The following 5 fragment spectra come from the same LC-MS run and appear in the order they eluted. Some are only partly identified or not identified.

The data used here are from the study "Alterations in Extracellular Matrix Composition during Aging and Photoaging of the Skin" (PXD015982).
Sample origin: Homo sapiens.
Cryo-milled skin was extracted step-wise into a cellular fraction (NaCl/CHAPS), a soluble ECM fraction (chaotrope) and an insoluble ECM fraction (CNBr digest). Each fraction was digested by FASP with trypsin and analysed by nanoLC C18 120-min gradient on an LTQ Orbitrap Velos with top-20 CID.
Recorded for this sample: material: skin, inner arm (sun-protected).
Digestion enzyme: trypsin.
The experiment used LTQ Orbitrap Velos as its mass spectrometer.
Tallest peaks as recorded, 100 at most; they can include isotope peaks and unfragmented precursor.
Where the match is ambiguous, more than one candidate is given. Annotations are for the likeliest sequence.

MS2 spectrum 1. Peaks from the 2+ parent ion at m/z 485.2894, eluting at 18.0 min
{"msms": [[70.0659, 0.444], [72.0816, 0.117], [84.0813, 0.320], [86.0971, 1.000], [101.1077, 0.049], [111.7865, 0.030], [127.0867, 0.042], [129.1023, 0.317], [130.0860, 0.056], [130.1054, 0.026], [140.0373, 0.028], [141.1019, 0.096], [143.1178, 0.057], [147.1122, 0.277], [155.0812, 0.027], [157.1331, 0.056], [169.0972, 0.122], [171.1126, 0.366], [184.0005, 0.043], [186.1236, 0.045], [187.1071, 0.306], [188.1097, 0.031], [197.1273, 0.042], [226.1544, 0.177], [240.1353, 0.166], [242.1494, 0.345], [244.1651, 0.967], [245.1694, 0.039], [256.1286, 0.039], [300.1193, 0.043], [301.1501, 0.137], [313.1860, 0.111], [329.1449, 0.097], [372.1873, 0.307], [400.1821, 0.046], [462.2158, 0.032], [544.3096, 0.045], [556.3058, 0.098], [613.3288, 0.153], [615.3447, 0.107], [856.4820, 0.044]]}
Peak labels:
m/z 147.1122: y1 +K
m/z 244.1651: y2 +P
m/z 544.3096: y4 +K[+57.0215]D
m/z 615.3447: y5 +A
m/z 856.4820: y8 +GAI
m/z 171.1126: b2 +LG
m/z 242.1494: b3 +A
m/z 129.1023: y1-H2O
m/z 130.0860: y1-NH3
m/z 226.1544: y2-H2O
m/z 143.1178: a2
m/z 301.1501: int K[+57.0215]D
m/z 313.1860: int GAIA
m/z 372.1873: int AK[+57.0215]D
m/z 70.0659: immonium P
m/z 84.0813: immonium K-NH3
m/z 86.0971: immonium L/I
m/z 101.1077: immonium K
m/z 130.1054: y1-H2O M+1
m/z 245.1694: y2 M+1
Candidates:
  LGAIAK[+57.0215]DPK (more likely than not, 70%)

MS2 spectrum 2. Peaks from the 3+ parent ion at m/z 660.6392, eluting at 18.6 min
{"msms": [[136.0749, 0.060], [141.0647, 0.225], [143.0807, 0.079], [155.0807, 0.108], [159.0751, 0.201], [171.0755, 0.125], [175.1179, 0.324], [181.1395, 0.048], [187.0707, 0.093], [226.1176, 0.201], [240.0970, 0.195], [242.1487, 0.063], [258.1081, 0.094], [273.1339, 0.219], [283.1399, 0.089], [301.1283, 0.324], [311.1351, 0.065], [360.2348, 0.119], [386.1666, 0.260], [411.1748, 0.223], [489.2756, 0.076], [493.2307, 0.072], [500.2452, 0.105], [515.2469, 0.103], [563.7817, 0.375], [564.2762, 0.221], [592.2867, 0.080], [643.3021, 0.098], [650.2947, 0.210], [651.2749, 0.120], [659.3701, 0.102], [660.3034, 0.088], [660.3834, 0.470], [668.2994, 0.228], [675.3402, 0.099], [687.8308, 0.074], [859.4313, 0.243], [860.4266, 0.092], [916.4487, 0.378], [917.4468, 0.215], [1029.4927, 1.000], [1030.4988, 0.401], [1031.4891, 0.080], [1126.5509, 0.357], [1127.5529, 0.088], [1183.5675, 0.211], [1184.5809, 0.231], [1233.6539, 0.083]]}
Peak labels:
m/z 175.1179: y1 +R
m/z 360.2348: y3 +GK
m/z 489.2756: y4 +E
m/z 675.3402: y6 +GE
m/z 859.4313: y8 +PS
m/z 916.4487: y9 +G
m/z 1029.4927: y10 +P[+15.9949]
m/z 515.2469: y10++
m/z 1126.5509: y11 +P
m/z 563.7817: y11++
m/z 1183.5675: y12 +G
m/z 592.2867: y12++
m/z 187.0707: b2 +GE
m/z 651.2749: b8-H2O
m/z 159.0751: a2
m/z 143.0807: int P[+15.9949]G-CO
m/z 155.0807: int GP
m/z 171.0755: int P[+15.9949]G
m/z 226.1176: int PQ
m/z 240.0970: int P[+15.9949]GS-H2O
m/z 258.1081: int P[+15.9949]GS
m/z 283.1399: int GPQ
m/z 386.1666: int P[+15.9949]GSAG
m/z 917.4468: y9 M+1
m/z 1030.4988: y10 M+1
m/z 1127.5529: y11 M+1
m/z 1184.5809: y12 M+1
Candidates:
  GEP[+15.9949]GSAGPQGPP[+15.9949]GPSGEEGKR (more likely than not, 70%)

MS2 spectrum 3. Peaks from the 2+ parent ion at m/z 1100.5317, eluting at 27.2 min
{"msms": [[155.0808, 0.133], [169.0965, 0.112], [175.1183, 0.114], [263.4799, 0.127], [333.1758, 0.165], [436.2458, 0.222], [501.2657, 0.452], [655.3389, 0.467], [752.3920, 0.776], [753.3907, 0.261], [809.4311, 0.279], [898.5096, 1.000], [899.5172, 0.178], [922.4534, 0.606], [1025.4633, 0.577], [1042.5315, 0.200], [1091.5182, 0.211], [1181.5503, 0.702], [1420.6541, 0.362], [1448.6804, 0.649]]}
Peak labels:
m/z 333.1758: y3 +GEK
m/z 501.2657: y5 +PA
m/z 655.3389: y7 +PG
m/z 752.3920: y8 +P
m/z 922.4534: y10 +P[+15.9949]G
m/z 1025.4633: b11
m/z 1181.5503: b13 +VG
m/z 1448.6804: b16 +PP[+15.9949]G
m/z 1091.5182: parent-H2O++
m/z 155.0808: int GP
m/z 169.0965: int PA
m/z 753.3907: y8 M+1
Candidates:
  GETGPAGRP[+15.9949]GEVGPP[+15.9949]GPPGPAGEK (less likely, 35%)

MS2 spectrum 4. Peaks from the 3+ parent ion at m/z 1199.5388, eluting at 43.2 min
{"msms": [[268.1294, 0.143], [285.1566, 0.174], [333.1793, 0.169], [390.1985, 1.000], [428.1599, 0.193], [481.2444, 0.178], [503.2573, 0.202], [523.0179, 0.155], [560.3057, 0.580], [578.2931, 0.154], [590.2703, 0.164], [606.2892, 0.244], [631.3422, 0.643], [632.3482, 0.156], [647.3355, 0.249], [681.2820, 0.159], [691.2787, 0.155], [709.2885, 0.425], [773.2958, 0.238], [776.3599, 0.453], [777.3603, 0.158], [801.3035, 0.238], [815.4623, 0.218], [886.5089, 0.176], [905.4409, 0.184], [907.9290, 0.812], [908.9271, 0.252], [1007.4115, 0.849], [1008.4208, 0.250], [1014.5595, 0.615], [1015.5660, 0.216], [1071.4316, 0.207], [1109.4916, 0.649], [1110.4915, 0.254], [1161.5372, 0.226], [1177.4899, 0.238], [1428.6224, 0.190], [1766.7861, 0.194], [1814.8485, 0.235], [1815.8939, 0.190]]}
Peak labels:
m/z 333.1793: y3 +GEK
m/z 390.1985: y4 +G
m/z 560.3057: y6 +GI
m/z 631.3422: y7 +A
m/z 815.4623: y9 +AI
m/z 886.5089: y10 +A
m/z 1014.5595: y12 +GA
m/z 1814.8485: y20
m/z 907.9290: y20++
m/z 709.2885: b8
m/z 1007.4115: b11 +P[+15.9949]GQ
m/z 1177.4899: b13 +P[+15.9949]G
m/z 691.2787: b8-H2O
m/z 268.1294: int P[+15.9949]GP
m/z 285.1566: int GVGA
m/z 428.1599: int P[+15.9949]GPC[+57.0215]
m/z 590.2703: int PGHP[+15.9949]GQ
m/z 632.3482: y7 M+1
m/z 1008.4208: b11 M+1
m/z 1015.5660: y12 M+1
Candidates:
  GSEGSPGHP[+15.9949]GQP[+15.9949]GPP[+15.9949]GPP[+15.9949]GAP[+15.9949]GPC[+57.0215]C[+57.0215]GGVGAAAIAGIGGEK (less likely, 20%)
  GSEGSPGHP[+15.9949]GQP[+15.9949]GPPGP[+15.9949]P[+15.9949]GAP[+15.9949]GPC[+57.0215]C[+57.0215]GGVGAAAIAGIGGEK (less likely, 10%)
The peaks do not settle the modification site.

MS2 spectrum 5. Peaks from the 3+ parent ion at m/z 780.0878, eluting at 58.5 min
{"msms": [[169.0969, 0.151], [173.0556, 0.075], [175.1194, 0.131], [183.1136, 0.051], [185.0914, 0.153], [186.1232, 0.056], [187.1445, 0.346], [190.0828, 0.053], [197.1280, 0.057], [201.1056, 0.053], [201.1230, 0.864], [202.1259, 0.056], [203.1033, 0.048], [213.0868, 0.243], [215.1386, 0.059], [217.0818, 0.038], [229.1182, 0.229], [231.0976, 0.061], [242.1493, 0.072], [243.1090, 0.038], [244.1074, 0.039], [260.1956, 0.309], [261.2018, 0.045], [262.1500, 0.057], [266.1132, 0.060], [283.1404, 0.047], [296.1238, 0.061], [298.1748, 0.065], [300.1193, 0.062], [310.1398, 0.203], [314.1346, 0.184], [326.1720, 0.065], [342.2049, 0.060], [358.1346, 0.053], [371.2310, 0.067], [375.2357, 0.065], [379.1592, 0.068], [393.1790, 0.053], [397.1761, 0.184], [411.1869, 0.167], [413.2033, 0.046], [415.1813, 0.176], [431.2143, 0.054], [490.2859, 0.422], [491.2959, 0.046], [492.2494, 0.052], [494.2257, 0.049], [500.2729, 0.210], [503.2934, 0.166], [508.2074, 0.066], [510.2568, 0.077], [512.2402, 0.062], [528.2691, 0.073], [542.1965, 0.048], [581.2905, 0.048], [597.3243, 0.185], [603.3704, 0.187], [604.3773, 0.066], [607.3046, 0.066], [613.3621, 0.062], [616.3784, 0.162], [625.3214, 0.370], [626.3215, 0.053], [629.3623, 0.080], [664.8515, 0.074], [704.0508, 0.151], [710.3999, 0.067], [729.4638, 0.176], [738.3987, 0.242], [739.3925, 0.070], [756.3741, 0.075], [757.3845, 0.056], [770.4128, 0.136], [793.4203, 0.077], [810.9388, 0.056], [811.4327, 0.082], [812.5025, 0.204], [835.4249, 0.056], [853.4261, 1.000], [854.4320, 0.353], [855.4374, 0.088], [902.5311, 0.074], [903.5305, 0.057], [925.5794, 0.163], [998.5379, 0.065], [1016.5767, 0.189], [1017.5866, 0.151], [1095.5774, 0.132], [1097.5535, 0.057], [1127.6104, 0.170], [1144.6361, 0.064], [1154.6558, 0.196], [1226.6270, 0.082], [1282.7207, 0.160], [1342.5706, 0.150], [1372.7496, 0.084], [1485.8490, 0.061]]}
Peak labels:
m/z 260.1956: y2 +IK
m/z 490.2859: y4 +TE
m/z 603.3704: y5 +I
m/z 902.5311: y7 +NK[+57.0215]
m/z 1016.5767: y8 +N
m/z 1144.6361: y9 +Q
m/z 629.3623: y10++ +L
m/z 1372.7496: y11 +D
m/z 1485.8490: y12 +L
m/z 704.0508: y18+++
m/z 229.1182: b2 +DL
m/z 326.1720: b3 +P
m/z 853.4261: b8
m/z 371.2310: y3-H2O
m/z 500.2729: y8-NH3++
m/z 1127.6104: y9-NH3
m/z 998.5379: y17-NH3++
m/z 835.4249: b8-H2O
m/z 201.1230: a2
m/z 298.1748: a3
m/z 296.1238: int PDT-H2O
m/z 310.1398: int PPD
m/z 314.1346: int PDT
m/z 342.2049: int LLD
m/z 411.1869: int PPDT
m/z 415.1813: int PDTT
m/z 431.2143: int DTTL
m/z 528.2691: int PDTTL
m/z 625.3214: int PPDTTL
m/z 202.1259: a2 M+1
m/z 261.2018: y2 M+1
m/z 604.3773: y5 M+1
m/z 626.3215: int PPDTTL M+1
m/z 854.4320: b8 M+1
m/z 855.4374: b8 M+2
m/z 903.5305: y7 M+1
m/z 1017.5866: y8 M+1
Candidates:
  DLPPDTTLLDLQNNK[+57.0215]ITEIK (more likely than not, 75%)